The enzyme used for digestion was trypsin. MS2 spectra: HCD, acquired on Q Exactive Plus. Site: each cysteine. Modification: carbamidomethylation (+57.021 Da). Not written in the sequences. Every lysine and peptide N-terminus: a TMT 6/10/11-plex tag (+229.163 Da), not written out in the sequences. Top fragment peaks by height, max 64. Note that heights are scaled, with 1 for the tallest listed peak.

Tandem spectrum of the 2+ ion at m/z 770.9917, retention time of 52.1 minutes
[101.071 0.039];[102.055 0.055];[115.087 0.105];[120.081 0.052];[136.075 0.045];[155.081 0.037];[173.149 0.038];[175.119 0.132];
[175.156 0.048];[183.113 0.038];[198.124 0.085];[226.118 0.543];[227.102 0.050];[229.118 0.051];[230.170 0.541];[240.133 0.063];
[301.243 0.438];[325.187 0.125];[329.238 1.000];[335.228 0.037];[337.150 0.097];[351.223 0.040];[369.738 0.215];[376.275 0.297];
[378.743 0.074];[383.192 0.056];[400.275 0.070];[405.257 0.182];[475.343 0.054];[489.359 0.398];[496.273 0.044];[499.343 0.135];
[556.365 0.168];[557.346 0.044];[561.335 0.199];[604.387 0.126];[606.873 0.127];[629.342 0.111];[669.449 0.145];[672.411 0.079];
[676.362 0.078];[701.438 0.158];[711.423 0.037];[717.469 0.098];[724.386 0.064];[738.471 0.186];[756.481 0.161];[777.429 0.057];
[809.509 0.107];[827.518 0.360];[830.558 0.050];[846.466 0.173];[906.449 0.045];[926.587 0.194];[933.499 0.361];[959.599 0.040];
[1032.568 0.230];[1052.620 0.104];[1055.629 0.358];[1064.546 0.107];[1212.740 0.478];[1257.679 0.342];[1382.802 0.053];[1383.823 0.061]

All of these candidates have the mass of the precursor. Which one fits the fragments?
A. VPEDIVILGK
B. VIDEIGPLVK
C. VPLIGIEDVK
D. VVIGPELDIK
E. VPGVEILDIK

Answer: E
b and y ions matched: 4 for A, 6 for B, 5 for C, 9 for D and 11 for E.

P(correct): 99%
Explained peaks:
mz,ion
102.06,immonium E
230.17,cleaved tag
301.24,a1
329.24,b1
376.28,y1
383.19,internal PGVE
489.36,y2
496.27,internal PGVEI
604.39,y3
606.87,y9^2
711.42,b5
717.47,y4
830.56,y5
959.60,y6
1052.62,b8
1212.74,y9
Likely also present: GLVGLSAVEPQVSGLDATLTR/3 at m/z 771.44, with y1 175.12, b2 400.28, b3 499.34, b4 556.37, y5 561.34, b5 669.45, y6 676.36, b6 756.48, b7 827.52, y8 846.47, b8 926.59, y9 933.50, y10 1032.57, b9 1055.63, y12 1257.68